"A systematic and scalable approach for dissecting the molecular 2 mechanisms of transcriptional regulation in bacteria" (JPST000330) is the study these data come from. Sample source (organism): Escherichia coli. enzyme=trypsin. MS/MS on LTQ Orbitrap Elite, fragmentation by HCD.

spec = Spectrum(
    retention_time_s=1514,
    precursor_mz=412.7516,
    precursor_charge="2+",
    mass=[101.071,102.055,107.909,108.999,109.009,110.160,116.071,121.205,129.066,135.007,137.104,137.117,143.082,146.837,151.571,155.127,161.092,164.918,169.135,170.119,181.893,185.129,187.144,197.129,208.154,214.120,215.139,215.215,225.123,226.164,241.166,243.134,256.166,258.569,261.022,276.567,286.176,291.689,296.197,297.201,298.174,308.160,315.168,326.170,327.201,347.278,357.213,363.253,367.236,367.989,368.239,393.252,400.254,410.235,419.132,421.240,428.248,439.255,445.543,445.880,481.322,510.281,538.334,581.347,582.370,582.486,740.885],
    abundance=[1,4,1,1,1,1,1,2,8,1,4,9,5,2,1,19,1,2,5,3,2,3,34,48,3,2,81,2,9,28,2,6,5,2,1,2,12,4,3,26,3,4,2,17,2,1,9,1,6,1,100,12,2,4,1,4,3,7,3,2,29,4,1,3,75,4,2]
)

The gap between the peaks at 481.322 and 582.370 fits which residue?
Gap 101.048: threonine (T), residue mass 101.048.

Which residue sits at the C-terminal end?
Lysine (K)

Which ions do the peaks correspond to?
- 102.055: a1
- 137.117: y1-H2O
- 143.082: int. AA
- 155.127: y1
- 185.129: int. IA
- 208.154: y2-H2O
- 214.120: int. AAA
- 215.139: a2
- 225.123: b2-H2O
- 226.164: y2
- 241.166: y5++
- 243.134: b2
- 256.166: int. IAA
- 286.176: int. TIA
- 291.689: y6++
- 297.201: y3
- 326.170: b3-H2O
- 327.201: int. IAAA
- 357.213: int. TIAA
- 368.239: y4
- 439.255: b4-H2O
- 481.322: y5
- 582.370: y6

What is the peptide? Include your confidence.
EITIAAAK(+8)
Chance of being right: 0.99

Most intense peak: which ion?
Assignment for m/z 368.239: y4, i.e. the last 4 residues (AAAK), charge 1+.

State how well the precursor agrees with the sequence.
Error in ppm: -1.0 (calculated m/z 412.7520).

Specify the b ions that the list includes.
b2.